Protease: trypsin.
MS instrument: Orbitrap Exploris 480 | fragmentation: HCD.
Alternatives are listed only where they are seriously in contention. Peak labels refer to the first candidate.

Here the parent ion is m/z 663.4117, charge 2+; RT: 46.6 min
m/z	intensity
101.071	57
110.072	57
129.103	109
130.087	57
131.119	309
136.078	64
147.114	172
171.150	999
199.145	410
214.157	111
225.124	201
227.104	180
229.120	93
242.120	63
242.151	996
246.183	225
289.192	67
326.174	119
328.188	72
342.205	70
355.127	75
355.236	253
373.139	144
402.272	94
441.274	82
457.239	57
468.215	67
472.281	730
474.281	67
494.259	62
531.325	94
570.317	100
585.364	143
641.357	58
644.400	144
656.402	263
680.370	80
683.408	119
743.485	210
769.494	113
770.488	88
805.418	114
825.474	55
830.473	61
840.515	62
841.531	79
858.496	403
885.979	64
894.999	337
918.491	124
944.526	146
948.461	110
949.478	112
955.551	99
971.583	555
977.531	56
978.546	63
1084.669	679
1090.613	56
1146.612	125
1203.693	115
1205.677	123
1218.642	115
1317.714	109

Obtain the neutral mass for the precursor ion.
The m/z less the proton mass (1.00728), all multiplied by 2, is 1324.809 Da.

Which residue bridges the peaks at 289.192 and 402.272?
The distance between the peaks is 113.080, which fits the residue mass of leucine or isoleucine (L/I), 113.084.

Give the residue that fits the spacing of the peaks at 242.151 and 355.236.
Between the peaks lies a gap of 113.085, matching leucine or isoleucine (L/I), for which the residue mass is 113.084.

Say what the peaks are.
147.114 y_1 | 289.192 y_3 | 402.272 y_4 | 644.400 y_6 | 858.496 y_8 | 971.583 y_9 | 1084.669 y_10 | 242.151 b_2 | 355.236 b_3 | 129.103 y_1-H2O | 130.087 y_1-NH3 | 225.124 b_2-NH3 | 214.157 a_2 | 328.188 int(LDV) | 342.205 int(ILD) | 441.274 int(ILDV) | 101.071 Q immonium

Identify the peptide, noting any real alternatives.
1. LQILDVLELAAK, 99%

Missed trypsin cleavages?
Count: 0.